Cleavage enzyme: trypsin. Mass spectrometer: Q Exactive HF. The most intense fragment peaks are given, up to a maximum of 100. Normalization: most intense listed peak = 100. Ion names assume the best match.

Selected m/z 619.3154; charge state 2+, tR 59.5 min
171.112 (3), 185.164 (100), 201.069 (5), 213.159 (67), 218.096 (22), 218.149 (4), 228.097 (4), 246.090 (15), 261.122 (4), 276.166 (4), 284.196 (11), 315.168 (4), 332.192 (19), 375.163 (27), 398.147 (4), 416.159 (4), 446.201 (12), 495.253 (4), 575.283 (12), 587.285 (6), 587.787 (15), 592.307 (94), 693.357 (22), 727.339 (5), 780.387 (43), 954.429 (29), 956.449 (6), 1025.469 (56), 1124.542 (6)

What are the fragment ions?
218.149  y2
332.192  y3
495.253  y4
592.307  y5
693.357  y6
780.387  y7
954.429  y8
1025.469  y9
1124.542  y10
213.159  b2
284.196  b3
315.168  y3-NH3
575.283  y5-NH3
185.164  a2
171.112  int(VA)
218.096  int(AC(+71.04)-CO)
246.090  int(AC(+71.04))
261.122  int(PY)
375.163  int(PYN)
446.201  int(PYNA)

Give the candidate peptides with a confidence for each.
IVAC(+71.04)STPYNAK
P(correct): 90%